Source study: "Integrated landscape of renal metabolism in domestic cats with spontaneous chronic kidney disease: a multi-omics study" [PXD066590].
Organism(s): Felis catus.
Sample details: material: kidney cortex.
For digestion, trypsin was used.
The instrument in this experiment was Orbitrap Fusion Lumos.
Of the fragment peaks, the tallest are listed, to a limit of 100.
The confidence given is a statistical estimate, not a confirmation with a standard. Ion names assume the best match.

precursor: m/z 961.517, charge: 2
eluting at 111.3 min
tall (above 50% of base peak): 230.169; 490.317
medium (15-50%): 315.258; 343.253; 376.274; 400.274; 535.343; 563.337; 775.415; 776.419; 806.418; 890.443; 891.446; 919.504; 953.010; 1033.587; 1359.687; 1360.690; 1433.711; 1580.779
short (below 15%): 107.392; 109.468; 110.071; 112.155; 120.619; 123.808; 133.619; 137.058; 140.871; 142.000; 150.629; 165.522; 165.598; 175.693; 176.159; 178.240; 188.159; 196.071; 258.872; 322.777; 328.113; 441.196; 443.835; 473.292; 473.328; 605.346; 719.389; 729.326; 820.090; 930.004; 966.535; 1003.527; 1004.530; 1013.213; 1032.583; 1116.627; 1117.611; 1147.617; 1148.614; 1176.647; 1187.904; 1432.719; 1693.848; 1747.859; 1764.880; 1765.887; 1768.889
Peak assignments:
y1 376.274
y2 490.317
y3 605.346
y4 719.389
y5 806.418
y6 919.504
y7 1032.583
y8 1147.617
y10 1359.687
b1 343.253
b2 400.274
b3 563.337
b5 775.415
b6 890.443
b7 1003.527
b11 1432.719
y2-NH3 473.292
a1 315.258
a3 535.343
precursor-NH3++ 953.010
int PDD 328.113
int PDDI 441.196
tag ion 230.169
y7 13C 1033.587
y10 13C 1360.690
First choice: [TMT6plex]-IGYPDDIISNDNK[TMT6plex]
Confidence in the match: very strong
Runners-up: nothing close
PTMs: a TMT 6/10/11-plex tag on the N-terminus and a TMT 6/10/11-plex tag on K13
Intensity explained: 66%
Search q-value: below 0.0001
Protein: Neprilysin (MME, A0ABI7WS94)
Residues: 479-491
Species: Felis catus
Order not shown by the fragments: P4-D5